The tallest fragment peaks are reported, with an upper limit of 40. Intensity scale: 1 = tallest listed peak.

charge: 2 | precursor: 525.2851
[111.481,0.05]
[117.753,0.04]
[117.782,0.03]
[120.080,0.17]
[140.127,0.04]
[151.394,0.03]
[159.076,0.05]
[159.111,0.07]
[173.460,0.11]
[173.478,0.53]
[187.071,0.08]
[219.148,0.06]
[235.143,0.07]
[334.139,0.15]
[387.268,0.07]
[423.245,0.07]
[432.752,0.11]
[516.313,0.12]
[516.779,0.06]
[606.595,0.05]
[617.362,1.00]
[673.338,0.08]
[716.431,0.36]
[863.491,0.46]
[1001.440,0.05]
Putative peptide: GEFVTEVIR - near certain, 99%
Mods: none; Chemical formula: C47H76N12O15; Mass error: +0.3 ppm; Explained intensity: 64%; Bonds covered: 5 of 8; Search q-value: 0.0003; From protein: Adenylyl cyclase-associated protein (cap1, B6JYT5); Location: 518-526; Residues the ladder does not order: G1-E2, V7-R9
Matched peaks:
120.080	Imm-F
159.076	a2
187.071	b2
334.139	b3
387.268	y3
423.245	y7-H2O²⁺
516.313	y4
617.362	y5
716.431	y6
863.491	y7

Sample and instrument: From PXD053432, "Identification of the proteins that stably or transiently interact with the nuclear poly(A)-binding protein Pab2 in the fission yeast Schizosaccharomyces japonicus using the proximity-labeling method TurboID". Species of origin: Schizosaccharomyces japonicus. The sample: material: vegetative cells; genotype: Pab2-TurboID fusion; treatment: bait: Pab2-TurboID proximity labeling; extract: streptavidin enrichment of biotinylated proteins. Cleavage enzyme: trypsin. Acquisition: HCD on Orbitrap Fusion.